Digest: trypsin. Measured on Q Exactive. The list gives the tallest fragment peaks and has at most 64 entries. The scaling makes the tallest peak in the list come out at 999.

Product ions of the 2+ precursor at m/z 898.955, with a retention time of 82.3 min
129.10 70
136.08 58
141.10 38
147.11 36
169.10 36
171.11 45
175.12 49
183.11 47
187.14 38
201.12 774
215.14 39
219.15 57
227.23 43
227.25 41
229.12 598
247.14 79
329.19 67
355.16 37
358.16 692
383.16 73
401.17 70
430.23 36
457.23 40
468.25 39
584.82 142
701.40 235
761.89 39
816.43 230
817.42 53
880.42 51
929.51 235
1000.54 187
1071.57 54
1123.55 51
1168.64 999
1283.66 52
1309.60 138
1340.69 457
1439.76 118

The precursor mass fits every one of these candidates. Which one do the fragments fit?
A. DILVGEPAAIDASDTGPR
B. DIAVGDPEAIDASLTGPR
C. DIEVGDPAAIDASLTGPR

The answer is C. Tally of matched b and y ions: 4 for A, 8 for B and 16 for C.

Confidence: confident
Interpreted peaks:
175.12,y1
329.19,y3
430.23,y4
701.40,y7
816.43,y8
929.51,y9
1000.54,y10
1071.57,y11
1168.64,y12
584.82,y12^2
1283.66,y13
1340.69,y14
1439.76,y15
229.12,b2
358.16,b3
457.23,b4
201.12,a2
141.10,int(PA-28)
169.10,int(PA)
187.14,int(LT-28)
215.14,int(LT)
355.16,int(DPAA)
401.17,int(EVGD)
468.25,int(PAAID)